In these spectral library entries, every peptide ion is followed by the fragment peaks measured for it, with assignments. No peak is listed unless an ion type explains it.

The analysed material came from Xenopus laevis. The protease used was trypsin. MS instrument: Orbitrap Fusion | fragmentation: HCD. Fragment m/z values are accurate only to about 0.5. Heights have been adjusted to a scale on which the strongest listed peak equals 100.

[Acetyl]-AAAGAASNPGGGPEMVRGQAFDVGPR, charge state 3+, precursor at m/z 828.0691
1149.8,5 (y24^2);
1114.2,28 (y23^2);
1085.7,9 (y22^2);
1050.2,43 (y21^2);
1014.7,41 (y20^2);
971.2,29 (y19^2);
914.1,100 (y18^2);
865.4,9 (y17^2);
780.0,4 (y14^2);
731.3,3 (y13^2);
610.0,11 (y18^3);
542.2,3 (b7);
526.3,4 (y5-NH3);
524.1,3 (b7-H2O);
455.2,8 (b6);
429.1,6 (y4 M+1);
428.2,23 (y4);
385.1,8 (b5 M+1);
384.0,33 (b5);
313.1,38 (b4);
256.1,12 (b3);
185.0,21 (b2);
175.0,5 (y1)
Estimated confidence: 99%

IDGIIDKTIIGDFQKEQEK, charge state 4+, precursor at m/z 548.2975
1222.5,22 (y10 M+1);
1221.4,23 (y10);
1109.4,25 (y9 M+1);
1108.4,42 (y9);
1065.5,9 (b10-NH3);
1051.4,9 (y8);
953.3,11 (y16^2);
896.6,41 (y15^2);
840.0,26 (y14^2);
782.7,27 (y13^2);
718.4,30 (y12^2);
693.4,67 (y18^3);
611.4,38 (y10^2);
553.3,100 (b15^3);
404.2,32 (y3);
286.1,30 (b3);
211.1,26 (b2-H2O);
201.1,48 (a2);
147.0,97 (y1);
129.0,92 (y1-H2O)
Estimated confidence: 99%

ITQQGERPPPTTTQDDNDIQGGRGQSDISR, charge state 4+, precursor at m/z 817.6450
1228.3,12 (y23^2);
1131.3,7 (y21^2);
1052.4,36 (y29^3);
1032.1,19 (y19^2 or b29^3);
1018.8,54 (y28^3);
976.2,100 (y27^3);
933.1,42 (y26^3);
931.1,25 (y17^2);
867.0,40 (y16^2);
809.5,23 (y15^2);
787.1,21 (y22^3);
785.4,11 (a7);
637.3,17 (y12^2);
577.1,9 (y5);
471.1,4 (b4);
460.0,4 (y8^2);
456.0,6 (b8^2);
375.1,19 (y3);
325.1,7 (b3-H2O);
244.1,9 (y2-H2O);
215.1,9 (b2);
197.0,4 (b2-H2O);
187.2,13 (a2);
175.1,6 (y1)
Estimated confidence: 99%